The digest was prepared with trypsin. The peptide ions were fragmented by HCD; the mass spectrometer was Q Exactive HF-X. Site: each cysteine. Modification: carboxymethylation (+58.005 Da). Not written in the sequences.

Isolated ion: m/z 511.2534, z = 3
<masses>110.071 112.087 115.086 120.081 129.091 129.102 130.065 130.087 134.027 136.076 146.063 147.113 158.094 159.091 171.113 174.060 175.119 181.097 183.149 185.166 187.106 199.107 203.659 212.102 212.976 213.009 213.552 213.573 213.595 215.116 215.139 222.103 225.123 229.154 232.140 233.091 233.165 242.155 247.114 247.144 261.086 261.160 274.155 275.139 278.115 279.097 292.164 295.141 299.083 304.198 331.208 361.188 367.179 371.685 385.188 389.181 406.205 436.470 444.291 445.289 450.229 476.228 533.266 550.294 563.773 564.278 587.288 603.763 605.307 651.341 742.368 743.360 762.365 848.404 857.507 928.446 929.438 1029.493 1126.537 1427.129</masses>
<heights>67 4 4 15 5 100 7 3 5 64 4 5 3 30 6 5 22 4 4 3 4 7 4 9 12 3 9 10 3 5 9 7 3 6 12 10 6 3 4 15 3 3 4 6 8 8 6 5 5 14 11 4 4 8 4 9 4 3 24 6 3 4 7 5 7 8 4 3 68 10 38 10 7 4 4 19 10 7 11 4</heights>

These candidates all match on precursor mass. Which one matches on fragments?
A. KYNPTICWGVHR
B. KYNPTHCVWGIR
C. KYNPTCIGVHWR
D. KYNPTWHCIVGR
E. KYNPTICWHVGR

The answer is D, KYNPTWHCIVGR. Matched b and y ions: 7 for A, 7 for B, 7 for C, 13 for D and 9 for E.

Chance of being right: 99%
Fragment ions: imm. H at 110.071, imm. R-17 at 112.087, imm. Y at 136.076, y1-17 at 158.094, imm. W at 159.091, internal PT-28 at 171.113, y1 at 175.119, internal PT-18 at 181.097, internal PT at 199.107, internal NP at 212.102, y2-17 at 215.116, y2 at 232.140, b2-18 at 274.155, b2-17 at 275.139, internal YN at 278.115, b2 at 292.164, y3 at 331.208, y6^2 at 371.685, internal PTW at 385.188, b3-17 at 389.181, b3 at 406.205, y4 at 444.291, y9^2 at 563.773, y9^2 isotope at 564.278, b5-17 at 587.288, y5 at 605.307, y6 at 742.368, y7 at 928.446, y8 at 1029.493, y9 at 1126.537